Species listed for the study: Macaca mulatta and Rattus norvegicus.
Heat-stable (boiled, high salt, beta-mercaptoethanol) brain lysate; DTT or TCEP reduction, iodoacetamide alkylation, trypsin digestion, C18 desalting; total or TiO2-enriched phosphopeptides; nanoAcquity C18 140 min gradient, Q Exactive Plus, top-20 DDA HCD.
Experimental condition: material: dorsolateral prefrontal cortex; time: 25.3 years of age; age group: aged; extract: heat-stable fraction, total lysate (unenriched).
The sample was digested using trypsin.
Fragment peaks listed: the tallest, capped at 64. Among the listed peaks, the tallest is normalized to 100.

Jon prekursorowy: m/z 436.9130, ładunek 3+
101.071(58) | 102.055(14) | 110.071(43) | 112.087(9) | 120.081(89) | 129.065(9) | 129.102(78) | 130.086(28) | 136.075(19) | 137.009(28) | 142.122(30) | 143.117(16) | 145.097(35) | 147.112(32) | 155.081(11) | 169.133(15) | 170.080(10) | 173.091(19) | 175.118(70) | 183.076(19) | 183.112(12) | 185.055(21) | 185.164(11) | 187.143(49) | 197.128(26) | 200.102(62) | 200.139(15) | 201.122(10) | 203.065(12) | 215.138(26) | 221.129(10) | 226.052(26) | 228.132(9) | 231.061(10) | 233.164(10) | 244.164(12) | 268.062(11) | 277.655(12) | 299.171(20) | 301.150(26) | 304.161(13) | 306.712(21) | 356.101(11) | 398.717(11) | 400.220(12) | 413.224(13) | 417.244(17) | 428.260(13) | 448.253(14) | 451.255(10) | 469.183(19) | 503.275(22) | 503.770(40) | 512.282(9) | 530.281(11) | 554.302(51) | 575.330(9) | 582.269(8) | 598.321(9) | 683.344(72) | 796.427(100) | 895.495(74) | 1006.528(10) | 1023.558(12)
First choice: ITAQVIEHLER (0.99)
Modifications: none | Chemical formula: C57H97N17O18 | Mass error: -2.0 ppm | Matched intensity: 61% | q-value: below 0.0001 | Protein: Glutamyl-tRNA(Gln) amidotransferase subunit C, mitochondrial (GATC, G7N5Y7)
Fragment matches: y(1) = 175.118, y(2) = 304.161, y(3) = 417.244, y(4) = 554.302, y(4)^2+ = 277.655, y(5) = 683.344, y(6) = 796.427, y(6)^2+ = 398.717, y(7) = 895.495, y(7)^2+ = 448.253, y(8) = 1023.558, y(8)^2+ = 512.282, y(10)^2+ = 598.321, b(2) = 215.138, y(3)-NH3 = 400.220, y(8)-NH3 = 1006.528, y(8)-H2O^2+ = 503.275, y(8)-NH3^2+ = 503.770, b(2)-H2O = 197.128, a(2) = 187.143, internal-TA-CO = 145.097, internal-TA-H2O = 155.081, internal-TA = 173.091, internal-AQ = 200.102, internal-QV-CO = 200.139, internal-QV = 228.132, internal-AQV = 299.171, internal-TAQ = 301.150, immonium Q = 101.071, immonium E = 102.055, immonium H = 110.071, immonium R-NH3 = 112.087